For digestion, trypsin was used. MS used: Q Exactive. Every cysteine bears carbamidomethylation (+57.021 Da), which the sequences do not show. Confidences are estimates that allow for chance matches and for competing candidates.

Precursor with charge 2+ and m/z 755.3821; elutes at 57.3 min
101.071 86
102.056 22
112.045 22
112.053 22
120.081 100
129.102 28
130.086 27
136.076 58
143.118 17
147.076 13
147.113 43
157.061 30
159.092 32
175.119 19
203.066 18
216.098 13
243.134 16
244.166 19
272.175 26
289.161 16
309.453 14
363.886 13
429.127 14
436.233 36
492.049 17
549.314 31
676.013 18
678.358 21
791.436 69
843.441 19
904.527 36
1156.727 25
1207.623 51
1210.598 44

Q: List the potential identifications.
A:
1) SSQSSEIIELFGGR (99%)

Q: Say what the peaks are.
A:
175.12 y1
289.16 y3
436.23 y4
549.31 y5
678.36 y6
791.44 y7
904.53 y8
1207.62 y11
157.06 b2-H2O
147.08 a2
216.10 int SQ
243.13 int EI
101.07 Q immonium
102.06 E immonium
120.08 F immonium

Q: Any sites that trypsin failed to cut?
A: Missed sites: 0.

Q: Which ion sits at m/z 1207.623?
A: Ion y11 is the peak at m/z 1207.623: the last 11 residues (SSEIIELFGGR), charge 1+.

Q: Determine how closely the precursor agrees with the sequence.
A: Referenced to the computed m/z of 755.3808, the error is +1.7 ppm.

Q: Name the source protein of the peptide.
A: Trk system potassium uptake protein TrkA (trkA, S6A7X0, Treponema pedis), residues 453 to 466.